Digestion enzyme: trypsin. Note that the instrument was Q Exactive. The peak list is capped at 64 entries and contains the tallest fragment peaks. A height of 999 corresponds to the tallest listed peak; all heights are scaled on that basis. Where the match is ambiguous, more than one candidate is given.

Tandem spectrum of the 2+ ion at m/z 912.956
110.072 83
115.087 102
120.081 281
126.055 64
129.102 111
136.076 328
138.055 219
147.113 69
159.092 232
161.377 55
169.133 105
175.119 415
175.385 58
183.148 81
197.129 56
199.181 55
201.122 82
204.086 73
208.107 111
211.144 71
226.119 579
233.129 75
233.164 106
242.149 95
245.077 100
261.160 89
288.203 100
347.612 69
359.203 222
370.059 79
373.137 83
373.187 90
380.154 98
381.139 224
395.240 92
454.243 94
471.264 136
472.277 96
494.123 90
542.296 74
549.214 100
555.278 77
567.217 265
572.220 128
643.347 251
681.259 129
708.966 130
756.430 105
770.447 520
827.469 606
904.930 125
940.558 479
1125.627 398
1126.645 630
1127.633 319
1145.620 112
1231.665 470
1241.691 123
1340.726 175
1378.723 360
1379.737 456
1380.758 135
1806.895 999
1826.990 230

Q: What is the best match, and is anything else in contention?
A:
1. QPGDWDWLALTAPAQR - 0.99

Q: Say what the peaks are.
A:
* 1126.645 = y10
* 827.469 = y8
* 226.119 = b2
* 940.558 = y9
* 175.119 = y1
* 567.217 = b5-17
* 643.347 = y6
* 159.092 = Imm-W
* 381.139 = b4-17
* 471.264 = y4
* 681.259 = b6-18
* 208.107 = b2-18
* 756.430 = y7
* 380.154 = b4-18
* 454.243 = y4-17
* 542.296 = y5

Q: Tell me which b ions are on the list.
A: b2.

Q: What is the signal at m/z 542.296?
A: Identity of m/z 542.296: y5 - the last 5 residues (APAQR), charge 1+.

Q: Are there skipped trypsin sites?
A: It has none.

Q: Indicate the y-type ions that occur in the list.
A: y1, y4, y5, y6, y7, y8, y9 and y10.